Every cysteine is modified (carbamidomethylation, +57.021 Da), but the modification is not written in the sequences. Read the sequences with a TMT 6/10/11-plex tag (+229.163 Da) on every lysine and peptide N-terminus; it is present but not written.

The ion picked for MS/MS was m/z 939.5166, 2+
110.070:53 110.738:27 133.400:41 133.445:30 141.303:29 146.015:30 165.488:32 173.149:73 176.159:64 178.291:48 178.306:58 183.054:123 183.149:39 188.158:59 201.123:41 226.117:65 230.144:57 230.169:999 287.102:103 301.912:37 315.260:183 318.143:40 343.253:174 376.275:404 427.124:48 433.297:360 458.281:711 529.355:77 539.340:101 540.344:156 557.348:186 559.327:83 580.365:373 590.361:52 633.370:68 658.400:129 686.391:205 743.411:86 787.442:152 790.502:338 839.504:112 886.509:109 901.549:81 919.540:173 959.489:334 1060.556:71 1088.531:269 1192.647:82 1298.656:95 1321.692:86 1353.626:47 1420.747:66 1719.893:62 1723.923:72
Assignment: LDVEGTDEPIFGK (prob. 0.99)
Elemental formula: C79[13C]8H138N16[15N]2O27
Theoretical neutral mass: 1877.0188 Da
Mass error: -0.1 ppm
Measured neutral mass: 1877.019 Da
Peaks accounted for:
110.070 53 n/a
110.738 27 n/a
133.400 41 n/a
133.445 30 n/a
141.303 29 n/a
146.015 30 n/a
165.488 32 n/a
173.149 73 n/a
176.159 64 n/a
178.291 48 n/a
178.306 58 n/a
183.054 123 n/a
183.149 39 n/a
188.158 59 n/a
201.123 41 n/a
226.117 65 n/a
230.144 57 n/a
230.169 999 cleaved tag
287.102 103 n/a
301.912 37 n/a
315.260 183 a_1+
318.143 40 n/a
343.253 174 b_1+
376.275 404 y_1+
427.124 48 n/a
433.297 360 y_2+
458.281 711 b_2+
529.355 77 a_3+
539.340 101 b_3-H2O+
540.344 156 n/a
557.348 186 b_3+
559.327 83 n/a
580.365 373 y_3+
590.361 52 n/a
633.370 68 n/a
658.400 129 a_4+
686.391 205 b_4+
743.411 86 b_5+
787.442 152 n/a
790.502 338 y_5+
839.504 112 n/a
886.509 109 n/a
901.549 81 n/a
919.540 173 y_6+
959.489 334 b_7+
1060.556 71 n/a
1088.531 269 b_8+
1192.647 82 y_9+
1298.656 95 b_10+
1321.692 86 y_10+
1353.626 47 n/a
1420.747 66 y_11+
1719.893 62 n/a
1723.923 72 n/a

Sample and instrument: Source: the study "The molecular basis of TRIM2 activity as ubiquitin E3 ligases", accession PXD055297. Species in the dataset: Homo sapiens and Mus musculus. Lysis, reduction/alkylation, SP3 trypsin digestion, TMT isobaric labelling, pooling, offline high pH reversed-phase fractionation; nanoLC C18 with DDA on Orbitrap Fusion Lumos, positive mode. Conditions of this sample: method: TMT isobaric labelling, high pH reversed-phase fractionation, nanoLC-MS/MS DDA; fraction: fraction 10. For digestion, trypsin was used. The fragments were produced by HCD.